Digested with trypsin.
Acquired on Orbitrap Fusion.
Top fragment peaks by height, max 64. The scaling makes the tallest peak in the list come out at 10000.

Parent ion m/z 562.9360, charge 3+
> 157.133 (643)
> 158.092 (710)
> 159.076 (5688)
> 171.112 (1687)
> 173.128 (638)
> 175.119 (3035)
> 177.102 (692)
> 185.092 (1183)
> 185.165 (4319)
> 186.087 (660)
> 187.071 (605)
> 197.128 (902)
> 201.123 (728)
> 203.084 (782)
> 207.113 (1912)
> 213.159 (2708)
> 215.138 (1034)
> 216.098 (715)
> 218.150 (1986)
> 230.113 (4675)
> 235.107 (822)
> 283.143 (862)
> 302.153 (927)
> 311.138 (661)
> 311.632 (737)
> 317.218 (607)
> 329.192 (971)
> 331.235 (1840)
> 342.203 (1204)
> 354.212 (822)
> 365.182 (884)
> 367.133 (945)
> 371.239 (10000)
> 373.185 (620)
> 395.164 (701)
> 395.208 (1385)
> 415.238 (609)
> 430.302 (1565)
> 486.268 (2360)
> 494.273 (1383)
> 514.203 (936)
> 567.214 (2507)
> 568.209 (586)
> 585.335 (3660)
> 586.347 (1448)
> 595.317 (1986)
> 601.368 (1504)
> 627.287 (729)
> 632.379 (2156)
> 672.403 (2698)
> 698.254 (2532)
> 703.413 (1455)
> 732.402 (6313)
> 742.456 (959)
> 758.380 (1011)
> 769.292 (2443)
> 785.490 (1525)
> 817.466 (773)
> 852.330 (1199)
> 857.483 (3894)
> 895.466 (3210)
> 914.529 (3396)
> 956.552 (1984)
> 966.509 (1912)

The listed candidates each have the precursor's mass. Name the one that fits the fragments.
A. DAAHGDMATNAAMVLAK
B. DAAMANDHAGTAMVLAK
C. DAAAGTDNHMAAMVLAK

Option A.

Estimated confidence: very strong, 99%
Annotated peaks:
  159.076 a2
  230.113 a3
  698.254 b7
  567.214 b6
  769.292 b8
  486.268 y10-H2O^2+
  632.379 y6
  218.150 y2
  331.235 y3
  430.302 y4
  703.413 y7
  852.330 b9-H2O
  302.153 internal-AMV
  201.123 y2-NH3
  395.164 b4
  415.238 internal-AMVL
  187.071 b2